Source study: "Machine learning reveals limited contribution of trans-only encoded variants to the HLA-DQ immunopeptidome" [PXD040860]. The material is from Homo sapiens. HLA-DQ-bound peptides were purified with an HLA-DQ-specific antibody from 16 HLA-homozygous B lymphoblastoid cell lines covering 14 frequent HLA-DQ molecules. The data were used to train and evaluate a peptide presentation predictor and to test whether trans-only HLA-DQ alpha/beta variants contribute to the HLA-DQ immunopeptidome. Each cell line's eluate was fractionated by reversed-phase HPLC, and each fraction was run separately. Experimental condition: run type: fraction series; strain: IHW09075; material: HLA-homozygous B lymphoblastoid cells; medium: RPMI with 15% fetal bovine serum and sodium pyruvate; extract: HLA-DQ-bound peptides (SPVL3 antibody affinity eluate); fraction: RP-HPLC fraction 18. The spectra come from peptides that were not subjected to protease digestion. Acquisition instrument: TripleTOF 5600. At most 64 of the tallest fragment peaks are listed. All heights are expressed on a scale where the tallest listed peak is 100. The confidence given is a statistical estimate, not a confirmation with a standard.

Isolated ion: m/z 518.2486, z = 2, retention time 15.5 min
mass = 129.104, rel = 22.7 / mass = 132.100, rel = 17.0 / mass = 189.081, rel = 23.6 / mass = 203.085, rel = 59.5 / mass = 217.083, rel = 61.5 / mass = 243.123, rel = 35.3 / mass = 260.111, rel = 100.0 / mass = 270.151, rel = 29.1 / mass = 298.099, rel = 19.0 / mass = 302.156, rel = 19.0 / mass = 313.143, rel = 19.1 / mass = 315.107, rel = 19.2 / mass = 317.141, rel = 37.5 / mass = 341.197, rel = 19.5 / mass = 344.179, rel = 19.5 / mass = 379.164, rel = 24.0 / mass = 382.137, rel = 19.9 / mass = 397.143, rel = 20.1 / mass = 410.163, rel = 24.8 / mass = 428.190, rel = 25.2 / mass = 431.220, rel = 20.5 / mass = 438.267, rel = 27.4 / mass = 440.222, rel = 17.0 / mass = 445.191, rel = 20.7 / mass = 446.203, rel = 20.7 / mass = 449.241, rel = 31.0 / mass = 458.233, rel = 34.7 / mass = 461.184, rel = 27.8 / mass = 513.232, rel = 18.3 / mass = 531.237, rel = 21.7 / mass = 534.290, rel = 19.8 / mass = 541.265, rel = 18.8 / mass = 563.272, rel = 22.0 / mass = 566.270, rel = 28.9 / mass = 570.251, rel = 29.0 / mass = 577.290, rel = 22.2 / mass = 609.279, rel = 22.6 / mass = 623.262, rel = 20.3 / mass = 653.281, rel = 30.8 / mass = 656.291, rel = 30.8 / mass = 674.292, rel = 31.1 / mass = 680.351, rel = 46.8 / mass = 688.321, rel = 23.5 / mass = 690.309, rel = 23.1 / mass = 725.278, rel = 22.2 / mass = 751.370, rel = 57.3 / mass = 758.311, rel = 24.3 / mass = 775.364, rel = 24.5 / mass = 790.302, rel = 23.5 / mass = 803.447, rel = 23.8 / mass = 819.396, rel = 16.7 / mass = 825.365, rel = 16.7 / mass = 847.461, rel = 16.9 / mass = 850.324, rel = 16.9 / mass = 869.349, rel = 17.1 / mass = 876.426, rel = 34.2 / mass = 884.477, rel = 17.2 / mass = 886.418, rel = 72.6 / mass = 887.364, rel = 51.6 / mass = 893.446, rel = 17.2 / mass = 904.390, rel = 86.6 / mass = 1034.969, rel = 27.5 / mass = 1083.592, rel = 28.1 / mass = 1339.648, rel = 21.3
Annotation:
904.390	b8
217.083	b2
887.364	b8-NH3
317.141	int TNT
458.233	y4-H2O
674.292	b6
656.291	b6-H2O
775.364	b7
758.311	b7-NH3
189.081	a2
688.321	y6-H2O
577.290	y5
344.179	y3-H2O
132.100	y1
819.396	y7
Sequence: SEIETNTEL
Estimated confidence: 99%
Other candidates: none
PTMs: none
Chemical formula: C42H70N10O20
Calculated monoisotopic mass: 1034.4768 Da
Precursor error: +5.7 ppm
Intensity explained: 27%
Bond coverage: 5 of 8
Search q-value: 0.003
From protein: Zinc finger protein 318 (ZNF318, Q5VUA4)
Position in protein: 1773-1781
Organism: Homo sapiens
Order not shown by the fragments: S1-E2, I3-E4, T5-N6